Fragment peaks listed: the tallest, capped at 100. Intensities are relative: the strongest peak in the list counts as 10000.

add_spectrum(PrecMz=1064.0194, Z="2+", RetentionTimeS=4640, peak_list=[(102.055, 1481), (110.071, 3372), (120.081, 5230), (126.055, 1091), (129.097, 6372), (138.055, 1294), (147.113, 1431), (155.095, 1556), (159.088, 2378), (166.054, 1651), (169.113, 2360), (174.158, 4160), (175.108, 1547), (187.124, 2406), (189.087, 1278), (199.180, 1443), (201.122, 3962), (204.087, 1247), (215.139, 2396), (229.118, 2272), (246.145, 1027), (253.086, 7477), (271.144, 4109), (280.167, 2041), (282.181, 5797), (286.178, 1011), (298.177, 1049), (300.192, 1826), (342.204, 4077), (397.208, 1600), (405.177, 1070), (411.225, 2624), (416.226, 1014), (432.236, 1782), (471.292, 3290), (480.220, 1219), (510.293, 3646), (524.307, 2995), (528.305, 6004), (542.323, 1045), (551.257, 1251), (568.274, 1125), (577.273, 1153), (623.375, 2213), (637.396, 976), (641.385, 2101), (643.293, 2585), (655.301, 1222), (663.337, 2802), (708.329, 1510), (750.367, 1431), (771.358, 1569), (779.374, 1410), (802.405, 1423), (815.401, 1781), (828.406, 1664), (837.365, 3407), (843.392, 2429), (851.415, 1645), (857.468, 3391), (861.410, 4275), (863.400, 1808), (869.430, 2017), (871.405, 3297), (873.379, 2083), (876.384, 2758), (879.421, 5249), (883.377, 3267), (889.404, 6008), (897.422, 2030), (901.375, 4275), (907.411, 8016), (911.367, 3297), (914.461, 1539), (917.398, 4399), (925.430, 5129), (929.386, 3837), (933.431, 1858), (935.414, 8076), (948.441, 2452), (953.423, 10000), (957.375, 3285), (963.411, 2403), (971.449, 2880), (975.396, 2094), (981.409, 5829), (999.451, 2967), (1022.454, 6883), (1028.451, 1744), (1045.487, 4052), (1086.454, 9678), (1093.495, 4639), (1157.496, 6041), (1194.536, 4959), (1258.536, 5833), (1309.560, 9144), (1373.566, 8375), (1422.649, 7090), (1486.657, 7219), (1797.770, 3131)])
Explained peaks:
102.055 imm. E
282.181 b3-18
300.192 b3
342.204 int. ILD
416.226 y4-64
480.220 y4
510.293 b5-18
528.305 b5
623.375 b6-18
641.385 b6
643.293 y5
708.329 y6-64
883.377 y7-18
901.375 y7
1022.454 y9-64
1086.454 y9
1093.495 y10-64
1157.496 y10
1194.536 y11-64
1258.536 y11
1309.560 y12-64
1373.566 y12
1422.649 y13-64
1486.657 y13
Ranked matches: {"VSILDILDTAGQEEYSAM(ox)R": "confident"}
Modified residues: oxidation on M18
Formula: C90H147N23O34S
Calculated mass: 2126.0202 Da
Cleavages seen: 10 of 18
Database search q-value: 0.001
Observed mass: 2126.024 Da

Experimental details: Proteolysis: trypsin.